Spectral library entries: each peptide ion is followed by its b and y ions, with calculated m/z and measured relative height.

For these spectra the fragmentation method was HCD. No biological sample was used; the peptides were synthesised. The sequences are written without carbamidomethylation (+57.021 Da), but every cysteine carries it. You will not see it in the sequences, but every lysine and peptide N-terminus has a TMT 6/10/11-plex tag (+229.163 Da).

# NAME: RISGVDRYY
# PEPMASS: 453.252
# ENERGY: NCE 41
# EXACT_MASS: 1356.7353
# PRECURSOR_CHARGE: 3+
| Ion m/z | int | assignment |
| ---: | ---: | ---: |
| 182.081 | 250 | y1 |
| 193.639 | 220 | b1++ |
| 250.181 | 30 | b2++ |
| 293.697 | 40 | b3++ |
| 322.208 | 150 | b4++ |
| 345.145 | 90 | y2 |
| 371.742 | 110 | b5++ |
| 386.271 | 110 | b1 |
| 429.256 | 999 | b6++ |
| 501.246 | 380 | y3 |
| 616.273 | 430 | y4 |
| 643.409 | 70 | b4 |
| 715.341 | 160 | y5 |
| 742.477 | 30 | b5 |
| 772.362 | 280 | y6 |
| 857.504 | 200 | b6 |
| 859.394 | 250 | y7 |
| 972.479 | 110 | y8 |

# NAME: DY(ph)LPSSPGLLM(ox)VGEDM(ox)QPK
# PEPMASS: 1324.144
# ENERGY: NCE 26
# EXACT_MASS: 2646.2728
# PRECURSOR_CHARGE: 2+
| Ion m/z | int | assignment |
| ---: | ---: | ---: |
| 345.197 | 190 | b1 |
| 376.276 | 70 | y1 |
| 473.328 | 559 | y2 |
| 588.227 | 130 | b2 |
| 601.387 | 70 | y3 |
| 701.311 | 999 | b3 |
| 748.422 | 450 | y4 |
| 798.364 | 50 | b4 |
| 863.449 | 140 | y5 |
| 885.396 | 170 | b5 |
| 972.428 | 380 | b6 |
| 992.492 | 60 | y6 |
| 1049.513 | 320 | y7 |
| 1148.582 | 200 | y8 |
| 1239.586 | 160 | b9 |
| 1295.617 | 210 | y9 |
| 1352.670 | 160 | b10 |
| 1408.701 | 110 | y10 |
| 1499.705 | 120 | b11 |
| 1598.774 | 180 | b12 |
| 1675.860 | 290 | y13 |
| 1762.892 | 60 | y14 |
| 1784.838 | 70 | b14 |
| 1899.865 | 150 | b15 |
| 1946.976 | 210 | y16 |

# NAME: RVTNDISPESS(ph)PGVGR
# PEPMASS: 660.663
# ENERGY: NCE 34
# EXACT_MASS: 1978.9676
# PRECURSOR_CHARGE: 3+
| Ion m/z | int | assignment |
| ---: | ---: | ---: |
| 175.119 | 190 | y1 |
| 193.639 | 10 | b1++ |
| 232.140 | 80 | y2 |
| 331.209 | 20 | y3 |
| 350.719 | 20 | b4++ |
| 386.271 | 20 | b1 |
| 408.232 | 999 | b5++ |
| 464.774 | 150 | b6++ |
| 483.208 | 50 | y9++ |
| 485.283 | 509 | y5 |
| 508.290 | 270 | b7++ |
| 621.338 | 180 | b9++ |
| 815.457 | 100 | b5 |
| 928.541 | 50 | b6 |
| 965.409 | 30 | y9 |
| 1015.573 | 90 | b7 |

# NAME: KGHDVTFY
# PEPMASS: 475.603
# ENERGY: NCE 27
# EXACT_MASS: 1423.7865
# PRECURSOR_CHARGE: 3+
| Ion m/z | int | assignment |
| ---: | ---: | ---: |
| 182.081 | 270 | y1 |
| 329.150 | 200 | y2 |
| 391.258 | 30 | b3++ |
| 430.197 | 10 | y3 |
| 448.771 | 460 | b4++ |
| 498.306 | 370 | b5++ |
| 548.829 | 999 | b6++ |
| 622.364 | 370 | b7++ |

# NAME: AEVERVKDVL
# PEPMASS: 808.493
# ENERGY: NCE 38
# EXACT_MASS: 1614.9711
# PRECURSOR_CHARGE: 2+
| Ion m/z | int | assignment |
| ---: | ---: | ---: |
| 301.207 | 80 | b1 |
| 407.735 | 10 | b5++ |
| 430.250 | 110 | b2 |
| 479.816 | 50 | y6++ |
| 529.318 | 40 | b3 |
| 593.871 | 70 | y8++ |
| 635.898 | 60 | b7++ |
| 658.361 | 70 | b4 |
| 693.411 | 999 | b8++ |
| 703.455 | 40 | y4 |
| 742.945 | 80 | b9++ |
| 802.524 | 40 | y5 |
| 814.462 | 30 | b5 |
| 913.530 | 10 | b6 |
| 958.625 | 30 | y6 |
| 1186.736 | 20 | y8 |
| 1315.778 | 20 | y9 |

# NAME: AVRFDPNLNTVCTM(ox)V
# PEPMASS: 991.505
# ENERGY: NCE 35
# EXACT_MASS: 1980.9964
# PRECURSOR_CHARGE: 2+
| Ion m/z | int | assignment |
| ---: | ---: | ---: |
| 265.122 | 180 | y2 |
| 301.207 | 50 | b1 |
| 366.169 | 80 | y3 |
| 400.276 | 40 | b2 |
| 515.288 | 50 | b7++ |
| 526.200 | 60 | y4 |
| 556.377 | 40 | b3 |
| 571.830 | 60 | b8++ |
| 628.851 | 240 | b9++ |
| 679.375 | 340 | b10++ |
| 703.445 | 20 | b4 |
| 728.909 | 220 | b11++ |
| 808.924 | 190 | b12++ |
| 818.472 | 999 | b5 |
| 859.448 | 90 | b13++ |
| 932.966 | 10 | b14++ |
| 1029.568 | 70 | b7 |
| 1142.652 | 60 | b8 |
| 1164.539 | 20 | y10 |
| 1256.695 | 100 | b9 |
| 1357.743 | 90 | b10 |
| 1456.811 | 80 | b11 |
| 1616.842 | 20 | b12 |

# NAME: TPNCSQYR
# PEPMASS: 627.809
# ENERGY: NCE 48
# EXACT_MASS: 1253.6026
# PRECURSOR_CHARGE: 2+
| Ion m/z | int | assignment |
| ---: | ---: | ---: |
| 175.119 | 859 | y1 |
| 331.218 | 999 | b1 |
| 338.182 | 190 | y2 |
| 466.241 | 100 | y3 |
| 542.314 | 370 | b3 |
| 553.273 | 140 | y4 |
| 702.344 | 150 | b4 |
| 713.304 | 150 | y5 |
| 789.376 | 70 | b5 |
| 827.346 | 90 | y6 |
| 917.435 | 50 | b6 |
| 924.399 | 380 | y7 |

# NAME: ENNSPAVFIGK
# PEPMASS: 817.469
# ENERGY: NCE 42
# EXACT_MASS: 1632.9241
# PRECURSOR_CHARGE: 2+
| Ion m/z | int | assignment |
| ---: | ---: | ---: |
| 359.213 | 769 | b1 |
| 376.276 | 440 | y1 |
| 433.297 | 999 | y2 |
| 473.256 | 539 | b2 |
| 546.381 | 450 | y3 |
| 587.299 | 719 | b3 |
| 674.331 | 609 | b4 |
| 693.450 | 450 | y4 |
| 771.383 | 80 | b5 |
| 792.518 | 150 | y5 |
| 842.421 | 559 | b6 |
| 863.555 | 80 | y6 |
| 941.489 | 320 | b7 |
| 960.608 | 210 | y7 |
| 1088.557 | 110 | b8 |

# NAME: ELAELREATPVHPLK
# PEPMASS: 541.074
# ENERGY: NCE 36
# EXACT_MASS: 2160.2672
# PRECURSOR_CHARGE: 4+
| Ion m/z | int | assignment |
| ---: | ---: | ---: |
| 293.710 | 519 | y3++ |
| 359.213 | 40 | b1 |
| 362.239 | 100 | y4++ |
| 376.276 | 539 | y1 |
| 460.300 | 10 | y6++ |
| 471.285 | 20 | b6++ |
| 472.297 | 40 | b2 |
| 489.360 | 420 | y2 |
| 497.307 | 70 | y11+++ |
| 525.961 | 40 | b12+++ |
| 535.806 | 30 | b7++ |
| 543.334 | 60 | b3 |
| 571.324 | 60 | b8++ |
| 586.413 | 999 | y3 |
| 610.864 | 20 | y9++ |
| 621.848 | 340 | b9++ |
| 670.375 | 190 | b10++ |
| 672.377 | 170 | b4 |
| 719.909 | 969 | b11++ |
| 723.471 | 30 | y4 |
| 785.461 | 20 | b5 |
| 788.438 | 230 | b12++ |
| 1242.689 | 30 | b9 |
| 1438.810 | 60 | b11 |

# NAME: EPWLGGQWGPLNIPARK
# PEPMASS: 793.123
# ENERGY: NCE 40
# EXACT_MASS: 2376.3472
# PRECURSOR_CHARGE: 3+
| Ion m/z | int | assignment |
| ---: | ---: | ---: |
| 350.737 | 60 | y4++ |
| 359.213 | 999 | b1 |
| 376.276 | 370 | y1 |
| 456.266 | 150 | b2 |
| 569.369 | 120 | y8++ |
| 597.880 | 100 | y9++ |
| 603.414 | 30 | y3 |
| 642.345 | 300 | b3 |
| 690.919 | 100 | y10++ |
| 700.467 | 300 | y4 |
| 755.429 | 150 | b4 |
| 783.459 | 30 | y12++ |
| 811.970 | 130 | y13++ |
| 812.450 | 180 | b5 |
| 868.512 | 90 | y14++ |
| 927.594 | 70 | y6 |
| 961.552 | 50 | y15++ |
| 997.530 | 160 | b7 |
| 1010.078 | 60 | y16++ |
| 1040.678 | 40 | y7 |
| 1137.731 | 130 | y8 |
| 1194.752 | 180 | y9 |
| 1380.831 | 70 | y10 |
| 1622.933 | 50 | y13 |